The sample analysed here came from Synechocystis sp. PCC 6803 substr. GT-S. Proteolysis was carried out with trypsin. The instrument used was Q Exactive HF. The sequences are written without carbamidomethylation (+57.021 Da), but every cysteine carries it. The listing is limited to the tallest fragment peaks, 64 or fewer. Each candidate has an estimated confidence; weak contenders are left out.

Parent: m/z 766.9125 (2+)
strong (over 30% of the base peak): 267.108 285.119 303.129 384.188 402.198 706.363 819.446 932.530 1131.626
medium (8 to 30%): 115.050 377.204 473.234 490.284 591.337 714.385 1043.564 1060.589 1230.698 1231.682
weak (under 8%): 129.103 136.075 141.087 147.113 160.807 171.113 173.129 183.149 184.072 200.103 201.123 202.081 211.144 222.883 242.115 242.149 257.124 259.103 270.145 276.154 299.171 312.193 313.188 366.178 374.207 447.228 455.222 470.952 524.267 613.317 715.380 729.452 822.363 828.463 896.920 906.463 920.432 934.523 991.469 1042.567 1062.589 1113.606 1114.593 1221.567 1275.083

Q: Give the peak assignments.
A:
- y1 +K, 147.113
- y2 +E, 276.154
- y3 +T, 377.204
- y4 +L, 490.284
- y5 +T, 591.337
- y6 +D, 706.363
- y7 +I, 819.446
- y8 +I, 932.530
- y9 +Q, 1060.589
- y10 +A, 1131.626
- y11 +V, 1230.698
- b1 +[Carbamyl]-A, 115.050
- b2 +S, 202.081
- b3 +T, 303.129
- b4 +V, 402.198
- b5 +A, 473.234
- b7 +QI, 714.385
- y1-H2O, 129.103
- y9-H2O, 1042.567
- y9-NH3, 1043.564
- y10-H2O, 1113.606
- y10-NH3, 1114.593
- b2-H2O, 184.072
- b3-H2O, 285.119
- b4-H2O, 384.188
- b5-H2O, 455.222
- internal VA, 171.113
- internal TV-CO, 173.129
- internal AQ, 200.103
- internal TV, 201.123
- internal QI, 242.149
- internal VAQ, 299.171
- internal AQI, 313.188

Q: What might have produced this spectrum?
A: [Carbamyl]-ASTVAQIIDTLTEK
Assignment confidence: 0.90

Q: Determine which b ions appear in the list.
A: b1, b2, b3, b4, b5 and b7.

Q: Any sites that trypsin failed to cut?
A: Zero missed sites.